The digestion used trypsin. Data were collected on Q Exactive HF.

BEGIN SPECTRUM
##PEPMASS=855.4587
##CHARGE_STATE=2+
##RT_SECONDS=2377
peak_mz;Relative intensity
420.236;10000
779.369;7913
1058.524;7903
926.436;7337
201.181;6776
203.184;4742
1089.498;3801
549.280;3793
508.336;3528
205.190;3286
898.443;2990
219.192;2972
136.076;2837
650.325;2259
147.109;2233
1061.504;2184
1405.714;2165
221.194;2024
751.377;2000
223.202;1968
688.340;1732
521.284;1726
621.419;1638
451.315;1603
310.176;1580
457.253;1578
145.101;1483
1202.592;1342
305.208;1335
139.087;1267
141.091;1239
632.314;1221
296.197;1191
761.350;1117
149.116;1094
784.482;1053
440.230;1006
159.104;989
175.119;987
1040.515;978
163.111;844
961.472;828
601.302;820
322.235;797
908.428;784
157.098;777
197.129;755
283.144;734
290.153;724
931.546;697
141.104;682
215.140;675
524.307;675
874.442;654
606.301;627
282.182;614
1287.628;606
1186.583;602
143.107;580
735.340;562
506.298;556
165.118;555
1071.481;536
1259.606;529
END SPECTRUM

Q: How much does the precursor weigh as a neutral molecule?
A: Neutral mass: 1708.903 Da; formula: (m/z − 1.00728) × 2.

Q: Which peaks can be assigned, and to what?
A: 451.315 y1+, 508.336 y2+, 621.419 y3+, 784.482 y4+, 931.546 y5+, 420.236 b1+, 549.280 b2+, 650.325 b3+, 779.369 b4+, 926.436 b5+, 1089.498 b6+, 1202.592 b7+, 1259.606 b8+, 632.314 b3-H2O+, 761.350 b4-H2O+, 908.428 b5-H2O+, 1071.481 b6-H2O+, 521.284 a2+, 751.377 a4+, 898.443 a5+, 1061.504 a6+, 136.076 imm(Y), 305.208 cleaved tag

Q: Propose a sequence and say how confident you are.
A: (itraq8)-DETEFYLGK(itraq8)
ID confidence: confident, 99%
Next best: n/a